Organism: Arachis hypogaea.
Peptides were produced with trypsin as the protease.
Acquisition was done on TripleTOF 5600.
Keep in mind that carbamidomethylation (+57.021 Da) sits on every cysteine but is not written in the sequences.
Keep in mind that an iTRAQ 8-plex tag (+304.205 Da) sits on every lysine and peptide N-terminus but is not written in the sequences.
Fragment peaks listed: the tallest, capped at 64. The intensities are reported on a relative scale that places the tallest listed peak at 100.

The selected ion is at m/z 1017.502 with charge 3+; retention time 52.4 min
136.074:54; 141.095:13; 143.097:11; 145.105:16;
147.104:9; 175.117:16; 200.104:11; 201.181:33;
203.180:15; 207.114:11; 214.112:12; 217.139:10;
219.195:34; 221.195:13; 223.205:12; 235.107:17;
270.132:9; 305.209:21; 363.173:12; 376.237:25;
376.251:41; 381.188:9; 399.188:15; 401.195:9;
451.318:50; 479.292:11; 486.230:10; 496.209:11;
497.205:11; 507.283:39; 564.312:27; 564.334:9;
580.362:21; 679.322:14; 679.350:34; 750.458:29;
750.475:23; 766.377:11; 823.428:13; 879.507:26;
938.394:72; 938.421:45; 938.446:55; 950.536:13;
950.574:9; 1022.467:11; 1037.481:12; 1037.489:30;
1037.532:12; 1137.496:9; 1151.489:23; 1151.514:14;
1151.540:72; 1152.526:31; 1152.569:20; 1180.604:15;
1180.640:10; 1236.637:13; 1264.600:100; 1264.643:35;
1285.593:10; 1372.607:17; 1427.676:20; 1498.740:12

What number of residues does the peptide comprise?
Length: 23 residues.

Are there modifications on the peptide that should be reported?
Yes, list deamidation on N4.

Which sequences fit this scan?
AMGN[+0.9840]SGDVNLYAQMIDDAEGLEK
Est. probability: 0.99
Alternatives: nothing close

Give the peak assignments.
1264.600 [b10], 1151.540 [b9], 136.074 [immonium Y], 451.318 [y1], 938.421 [b7], 376.251 [b1], 507.283 [b2], 679.350 [b4], 1037.489 [b8], 750.458 [y4], 564.312 [b3], 879.507 [y5], 580.362 [y2], 1427.676 [b11], 235.107 [internal YA], 1180.604 [y8], 950.536 [y6], 1498.740 [b12], 200.104 [internal AQ], 207.114 [internal YA-CO], 479.292 [a2], 766.377 [b5]

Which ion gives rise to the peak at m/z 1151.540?
You are looking at b9 at m/z 1151.540, which corresponds to the first 9 residues (AMGNSGDVN), charge 1+.

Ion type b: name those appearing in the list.
b1, b2, b3, b4, b5, b7, b8, b9, b10, b11 and b12.

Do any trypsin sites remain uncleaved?
There are none.

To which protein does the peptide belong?
Importin subunit alpha (Ahy_Scaffold6g108188, A0A444WPU7), residues 502 to 524 (other genes whose proteins hold it: 1).